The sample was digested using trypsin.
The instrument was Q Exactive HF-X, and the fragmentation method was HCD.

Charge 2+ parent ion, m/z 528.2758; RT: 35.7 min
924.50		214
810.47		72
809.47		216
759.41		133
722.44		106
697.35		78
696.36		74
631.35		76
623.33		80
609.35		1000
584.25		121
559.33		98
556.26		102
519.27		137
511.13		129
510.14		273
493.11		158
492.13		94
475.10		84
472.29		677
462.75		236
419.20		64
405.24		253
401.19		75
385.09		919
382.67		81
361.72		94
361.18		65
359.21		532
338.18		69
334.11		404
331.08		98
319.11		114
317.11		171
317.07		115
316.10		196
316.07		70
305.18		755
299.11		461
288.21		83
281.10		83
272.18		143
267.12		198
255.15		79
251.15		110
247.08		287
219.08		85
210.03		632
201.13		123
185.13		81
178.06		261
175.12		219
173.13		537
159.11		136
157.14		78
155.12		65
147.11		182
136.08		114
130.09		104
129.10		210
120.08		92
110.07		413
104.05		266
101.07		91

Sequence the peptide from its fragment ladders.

Precursor m/z 528.2758, charge 2+, neutral mass 1054.537 Da.

Series: y; read from: C-terminus; start: water plus a proton (19.018):
y1 175.12: +156.10 = R
y2 272.18: +97.06 = P
y3 359.21: +87.03 = S
y4 472.29: +113.08 = L/I
y5 609.35: +137.06 = H
y6 722.44: +113.09 = L/I
y7 809.47: +87.03 = S
y8 924.50: +115.03 = D
From the last y ion up to MH+: 131.04 = M

b series read N-terminus first; origin at a proton (1.007):
b2 247.08: +246.07 = a gap that fits D + M (order open)
b3 334.11: +87.03 = S
b5 584.25: +250.14 = a gap that fits H + L/I (order open)

So the match is MDSIHLSPR, and its mass works out to 1054.523 Da. Note that the steps do not separate L from I.

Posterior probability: 99%
Annotation:
imm(M)	104.05
imm(H)	110.07
SI-CO internal	173.13
y1	175.12
SI internal	201.13
a2	219.08
b2	247.08
IH internal	251.15
y2-NH3	255.15
y2	272.18
y5^2+	305.18
b3-H2O	316.10
b3	334.11
SIH internal	338.18
y3	359.21
y6^2+	361.72
y7^2+	405.24
y8^2+	462.75
y4	472.29
parent-H2O^2+	519.27
a5	556.26
b5	584.25
y5	609.35
y6	722.44
y7	809.47
y8	924.50